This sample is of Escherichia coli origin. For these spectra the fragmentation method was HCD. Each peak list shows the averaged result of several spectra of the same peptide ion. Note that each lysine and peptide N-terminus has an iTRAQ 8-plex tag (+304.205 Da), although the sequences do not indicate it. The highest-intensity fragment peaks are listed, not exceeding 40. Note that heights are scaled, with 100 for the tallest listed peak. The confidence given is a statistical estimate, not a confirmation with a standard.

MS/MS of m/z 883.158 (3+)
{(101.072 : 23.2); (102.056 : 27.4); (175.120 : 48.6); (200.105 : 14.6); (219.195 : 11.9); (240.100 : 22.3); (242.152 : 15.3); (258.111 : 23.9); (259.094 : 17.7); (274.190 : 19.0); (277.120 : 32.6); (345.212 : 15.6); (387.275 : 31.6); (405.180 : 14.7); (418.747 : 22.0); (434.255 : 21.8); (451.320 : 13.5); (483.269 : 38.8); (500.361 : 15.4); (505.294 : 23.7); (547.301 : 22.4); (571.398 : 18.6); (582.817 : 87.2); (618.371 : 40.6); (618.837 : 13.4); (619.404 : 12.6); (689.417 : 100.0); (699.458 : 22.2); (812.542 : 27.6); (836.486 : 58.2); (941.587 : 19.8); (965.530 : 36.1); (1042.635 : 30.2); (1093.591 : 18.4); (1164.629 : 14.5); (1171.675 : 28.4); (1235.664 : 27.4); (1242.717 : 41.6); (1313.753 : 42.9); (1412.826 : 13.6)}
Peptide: EALAFEQAAVAAETELQALLVR
Estimated confidence: 99%
Molecular formula: C111[13C]7H195N30[15N]O37
Share of listed intensity explained: 74%
Backbone bonds with an ion: 20 of 21
Protein match: tRNA pseudouridine synthase D (truD, Q57261)
Location: 270-291
Peak assignments: 689.417 is b4, 836.486 is b5, 175.120 is y1, 1313.753 is y12, 1242.717 is y11, 965.530 is b6, 277.120 is int(FE), 387.275 is y3, 1042.635 is y9, 1171.675 is y10, 812.542 is y7, 102.056 is imm(E), 1235.664 is b9, 258.111 is int(EQ), 505.294 is b2, 101.072 is imm(Q), 240.100 is int(EQ-H2O), 699.458 is y6, 434.255 is b1, 941.587 is y8, 274.190 is y2, 571.398 is y5, 1093.591 is b7, 500.361 is y4, 242.152 is int(LQ), 405.180 is int(FEQ), 200.105 is int(QA), 1164.629 is b8, 1412.826 is y13